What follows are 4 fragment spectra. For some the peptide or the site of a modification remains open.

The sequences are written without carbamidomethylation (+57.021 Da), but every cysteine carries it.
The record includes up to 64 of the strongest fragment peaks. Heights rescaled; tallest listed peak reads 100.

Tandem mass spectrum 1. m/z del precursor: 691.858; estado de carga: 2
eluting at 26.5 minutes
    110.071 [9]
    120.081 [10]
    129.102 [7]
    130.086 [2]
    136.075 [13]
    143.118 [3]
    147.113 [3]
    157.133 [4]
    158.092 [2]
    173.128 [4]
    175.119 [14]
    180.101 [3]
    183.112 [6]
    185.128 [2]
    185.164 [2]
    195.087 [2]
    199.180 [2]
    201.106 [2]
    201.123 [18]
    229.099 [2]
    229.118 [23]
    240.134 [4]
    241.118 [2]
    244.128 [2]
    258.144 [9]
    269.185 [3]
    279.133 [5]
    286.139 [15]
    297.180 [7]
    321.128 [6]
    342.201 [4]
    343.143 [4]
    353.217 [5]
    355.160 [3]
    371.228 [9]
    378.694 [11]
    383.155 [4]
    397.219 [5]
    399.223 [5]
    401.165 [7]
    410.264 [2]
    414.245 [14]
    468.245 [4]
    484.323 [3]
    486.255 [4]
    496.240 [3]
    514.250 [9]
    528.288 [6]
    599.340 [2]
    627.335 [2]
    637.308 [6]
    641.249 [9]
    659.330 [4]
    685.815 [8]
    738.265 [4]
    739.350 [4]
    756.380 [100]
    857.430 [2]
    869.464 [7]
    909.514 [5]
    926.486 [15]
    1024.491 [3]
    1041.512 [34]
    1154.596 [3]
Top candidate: LDIN(+0.98)GLPMNPAAR (firm)
Matched intensity: 66%
Interpreted peaks:
| m/z | ion |
|---|---|
| 175.12 | y1 |
| 414.25 | y4 |
| 528.29 | y5 |
| 659.33 | y6 |
| 756.38 | y7 |
| 378.69 | y7^2+ |
| 869.46 | y8 |
| 926.49 | y9 |
| 1041.51 | y10 |
| 1154.60 | y11 |
| 229.12 | b2 |
| 342.20 | b3 |
| 514.25 | b5 |
| 627.34 | b6 |
| 158.09 | y1-17 |
| 397.22 | y4-17 |
| 739.35 | y7-17 |
| 1024.49 | y10-17 |
| 496.24 | b5-18 |
| 201.12 | a2 |
| 486.26 | a5 |
| 599.34 | a6 |
| 201.11 | PM-28 internal |
| 229.10 | PM internal |
| 240.13 | PAA internal |
| 286.14 | IN(+0.98)G internal |
| 343.14 | PMN internal |
| 399.22 | IN(+0.98)GL internal |
| 401.17 | DIN(+0.98)G internal |

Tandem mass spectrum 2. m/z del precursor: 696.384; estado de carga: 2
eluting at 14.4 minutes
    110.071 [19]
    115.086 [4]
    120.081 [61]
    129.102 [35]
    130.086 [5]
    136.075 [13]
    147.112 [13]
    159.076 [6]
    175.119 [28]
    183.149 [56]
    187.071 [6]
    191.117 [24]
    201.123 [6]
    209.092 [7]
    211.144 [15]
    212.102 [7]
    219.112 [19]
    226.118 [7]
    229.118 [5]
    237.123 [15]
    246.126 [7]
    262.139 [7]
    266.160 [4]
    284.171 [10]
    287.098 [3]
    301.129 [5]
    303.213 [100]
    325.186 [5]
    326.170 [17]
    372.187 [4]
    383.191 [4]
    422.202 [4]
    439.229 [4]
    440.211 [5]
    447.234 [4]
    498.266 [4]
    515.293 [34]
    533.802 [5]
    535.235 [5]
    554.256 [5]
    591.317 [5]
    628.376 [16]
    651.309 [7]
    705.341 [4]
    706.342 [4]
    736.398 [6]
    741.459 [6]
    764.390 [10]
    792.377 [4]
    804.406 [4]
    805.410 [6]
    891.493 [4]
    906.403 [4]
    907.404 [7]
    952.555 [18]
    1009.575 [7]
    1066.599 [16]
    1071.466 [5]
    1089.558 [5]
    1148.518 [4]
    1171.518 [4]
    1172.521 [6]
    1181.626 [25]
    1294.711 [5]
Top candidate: PLDGGPNIIPDKR (firm)
Matched intensity: 55%
Interpreted peaks:
| m/z | ion |
|---|---|
| 175.12 | y1 |
| 303.21 | y2 |
| 515.29 | y4 |
| 628.38 | y5 |
| 741.46 | y6 |
| 952.56 | y8 |
| 1009.58 | y9 |
| 1066.60 | y10 |
| 533.80 | y10^2+ |
| 1181.63 | y11 |
| 591.32 | y11^2+ |
| 1294.71 | y12 |
| 211.14 | b2 |
| 326.17 | b3 |
| 383.19 | b4 |
| 440.21 | b5 |
| 651.31 | b7 |
| 764.39 | b8 |
| 1089.56 | b11 |
| 498.27 | y4-17 |
| 422.20 | b5-18 |
| 183.15 | a2 |
| 736.40 | a8 |
| 201.12 | LD-28 internal |
| 212.10 | PN internal |
| 229.12 | LD internal |
| 325.19 | PNI internal |

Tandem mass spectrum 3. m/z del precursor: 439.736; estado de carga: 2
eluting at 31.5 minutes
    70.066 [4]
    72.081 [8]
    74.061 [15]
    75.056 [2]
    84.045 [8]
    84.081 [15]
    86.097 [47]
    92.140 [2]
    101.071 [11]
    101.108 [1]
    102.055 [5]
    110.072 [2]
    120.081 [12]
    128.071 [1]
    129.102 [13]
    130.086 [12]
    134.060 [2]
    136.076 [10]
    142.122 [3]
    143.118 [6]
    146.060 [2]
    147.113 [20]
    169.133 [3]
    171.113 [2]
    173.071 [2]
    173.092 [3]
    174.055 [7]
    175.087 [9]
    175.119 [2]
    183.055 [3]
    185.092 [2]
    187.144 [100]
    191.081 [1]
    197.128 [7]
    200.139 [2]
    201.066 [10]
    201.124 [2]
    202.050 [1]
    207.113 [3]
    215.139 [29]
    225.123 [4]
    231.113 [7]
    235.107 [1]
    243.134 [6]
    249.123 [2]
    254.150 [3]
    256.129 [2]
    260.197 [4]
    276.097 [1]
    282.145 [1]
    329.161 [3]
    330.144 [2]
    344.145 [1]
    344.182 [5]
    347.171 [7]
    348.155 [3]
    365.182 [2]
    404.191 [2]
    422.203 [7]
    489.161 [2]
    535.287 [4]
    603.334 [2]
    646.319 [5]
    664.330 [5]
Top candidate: TLEIGW(+31.99)K (good)
Matched intensity: 71%
Interpreted peaks:
| m/z | ion |
|---|---|
| 147.11 | y1 |
| 365.18 | y2 |
| 422.20 | y3 |
| 535.29 | y4 |
| 664.33 | y5 |
| 215.14 | b2 |
| 344.18 | b3 |
| 129.10 | y1-18 |
| 130.09 | y1-17 |
| 347.17 | y2-18 |
| 348.16 | y2-17 |
| 404.19 | y3-18 |
| 646.32 | y5-18 |
| 197.13 | b2-18 |
| 74.06 | a1 |
| 187.14 | a2 |
| 143.12 | IG-28 internal |
| 171.11 | IG internal |
| 225.12 | LE-18 internal |
| 243.13 | LE internal |
| 276.10 | GW(+31.99) internal |
| 84.05 | Imm-E-18 |
| 84.08 | Imm-K-17 |
| 86.10 | Imm-L/I |
| 101.11 | Imm-K |
| 102.06 | Imm-E |

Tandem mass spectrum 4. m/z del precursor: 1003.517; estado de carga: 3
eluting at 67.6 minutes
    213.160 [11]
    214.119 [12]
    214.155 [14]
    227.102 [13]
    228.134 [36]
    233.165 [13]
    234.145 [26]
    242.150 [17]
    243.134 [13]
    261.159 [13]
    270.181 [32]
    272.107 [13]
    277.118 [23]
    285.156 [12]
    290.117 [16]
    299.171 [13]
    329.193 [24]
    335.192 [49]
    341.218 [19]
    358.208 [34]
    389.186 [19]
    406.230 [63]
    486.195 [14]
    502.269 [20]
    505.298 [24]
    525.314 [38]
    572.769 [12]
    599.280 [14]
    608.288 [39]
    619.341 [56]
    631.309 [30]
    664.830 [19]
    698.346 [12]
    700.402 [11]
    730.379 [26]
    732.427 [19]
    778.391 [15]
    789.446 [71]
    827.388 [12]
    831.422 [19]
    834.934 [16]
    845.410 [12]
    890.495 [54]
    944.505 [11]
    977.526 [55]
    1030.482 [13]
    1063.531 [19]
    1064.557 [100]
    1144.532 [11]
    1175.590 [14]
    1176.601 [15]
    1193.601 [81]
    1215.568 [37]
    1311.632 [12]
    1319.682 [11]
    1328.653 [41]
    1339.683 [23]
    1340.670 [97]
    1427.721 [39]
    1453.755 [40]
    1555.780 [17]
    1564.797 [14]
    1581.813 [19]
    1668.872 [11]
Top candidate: unassigned

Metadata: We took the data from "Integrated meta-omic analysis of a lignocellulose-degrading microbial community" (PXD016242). Cleaved with trypsin. These are HCD spectra acquired on Q Exactive.